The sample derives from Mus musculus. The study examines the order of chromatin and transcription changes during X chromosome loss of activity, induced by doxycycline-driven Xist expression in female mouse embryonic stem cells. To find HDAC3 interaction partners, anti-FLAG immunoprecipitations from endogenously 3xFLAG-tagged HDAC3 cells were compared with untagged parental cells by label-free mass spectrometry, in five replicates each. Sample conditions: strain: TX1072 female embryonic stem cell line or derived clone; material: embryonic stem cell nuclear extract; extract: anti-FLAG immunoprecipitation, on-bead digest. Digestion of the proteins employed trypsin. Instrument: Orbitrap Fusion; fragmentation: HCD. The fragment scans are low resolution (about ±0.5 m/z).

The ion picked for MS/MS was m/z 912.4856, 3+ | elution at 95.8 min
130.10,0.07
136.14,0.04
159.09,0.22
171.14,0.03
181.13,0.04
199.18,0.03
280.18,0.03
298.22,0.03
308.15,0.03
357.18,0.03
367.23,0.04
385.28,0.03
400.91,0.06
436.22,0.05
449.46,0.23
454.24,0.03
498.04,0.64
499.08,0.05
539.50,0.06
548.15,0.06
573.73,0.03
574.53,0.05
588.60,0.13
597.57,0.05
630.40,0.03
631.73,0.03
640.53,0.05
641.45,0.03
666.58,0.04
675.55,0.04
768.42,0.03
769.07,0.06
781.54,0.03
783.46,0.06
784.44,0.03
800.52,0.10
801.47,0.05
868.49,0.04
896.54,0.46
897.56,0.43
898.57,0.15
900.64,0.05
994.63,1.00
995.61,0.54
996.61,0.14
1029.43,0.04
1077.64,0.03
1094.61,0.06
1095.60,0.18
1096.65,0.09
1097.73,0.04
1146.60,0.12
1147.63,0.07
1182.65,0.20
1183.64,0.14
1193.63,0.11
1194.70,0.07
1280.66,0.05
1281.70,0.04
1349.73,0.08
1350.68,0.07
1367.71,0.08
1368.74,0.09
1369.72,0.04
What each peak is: {"imm W": 159.09, "y_8++": 400.91, "y_9++": 449.46, "y_10++": 498.04, "b_14-H2O++": 768.42, "y_8": 800.52, "y_8 isotope": 801.47, "b_8": 896.54, "y_9": 897.56, "y_9 isotope": 898.57, "y_10": 994.63, "y_10 isotope": 995.61, "b_10": 1094.61, "y_11": 1095.60, "y_11 isotope": 1096.65, "y_12": 1182.65, "y_12 isotope": 1183.64, "b_11": 1193.63, "b_11 isotope": 1194.70, "b_12": 1280.66, "b_12 isotope": 1281.70, "b_13-H2O": 1349.73, "b_13": 1367.71, "y_13": 1368.74, "y_13 isotope": 1369.72}
Rank 1: DSPVRDLLPTVSSWSTPPPSSLAGLR (fairly high)
Molecular formula: C121H195N33O39 | Bond coverage: 10 of 25 | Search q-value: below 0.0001 | Protein: Proline/serine-rich coiled-coil protein 1 (Psrc1, Q9D0P7) | Residues: 123-148 | Organism: Mus musculus | Precursor neutral mass: 2734.435 Da | Order not fixed by the main ion series: D1-L8, P9-T10, P19-R26